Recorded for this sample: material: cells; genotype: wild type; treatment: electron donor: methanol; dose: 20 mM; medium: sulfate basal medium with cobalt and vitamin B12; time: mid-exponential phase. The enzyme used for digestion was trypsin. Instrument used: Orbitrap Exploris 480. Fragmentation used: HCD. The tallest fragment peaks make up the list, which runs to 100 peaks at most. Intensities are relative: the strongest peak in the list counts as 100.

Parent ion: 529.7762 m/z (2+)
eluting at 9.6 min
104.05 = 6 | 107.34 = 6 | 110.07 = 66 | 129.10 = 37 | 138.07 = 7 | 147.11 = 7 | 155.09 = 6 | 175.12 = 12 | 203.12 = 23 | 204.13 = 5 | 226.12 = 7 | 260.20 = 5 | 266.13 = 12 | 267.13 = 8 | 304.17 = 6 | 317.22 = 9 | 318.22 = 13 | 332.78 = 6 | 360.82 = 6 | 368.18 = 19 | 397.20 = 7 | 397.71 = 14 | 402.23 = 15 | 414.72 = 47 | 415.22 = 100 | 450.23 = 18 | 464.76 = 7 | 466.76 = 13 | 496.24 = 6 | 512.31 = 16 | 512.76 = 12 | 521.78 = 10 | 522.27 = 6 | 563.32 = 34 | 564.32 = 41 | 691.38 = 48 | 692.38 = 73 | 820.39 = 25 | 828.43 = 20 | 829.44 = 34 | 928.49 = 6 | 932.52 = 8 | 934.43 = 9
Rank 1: MVHQLSSTR
Posterior probability: 0.99
Could also be: none found
Modifications: none; Precursor mass error: +3.8 ppm; Cleavages seen: 5 of 8; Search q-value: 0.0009; Measured neutral mass: 1057.538 Da
Annotation: 175.12 (y1), 450.23 (y4), 563.32 (y5), 691.38 (y6), 828.43 (y7), 414.72 (y7 2+), 368.18 (b3), 496.24 (b4), 203.12 (a2), 104.05 (imm M), 110.07 (imm H)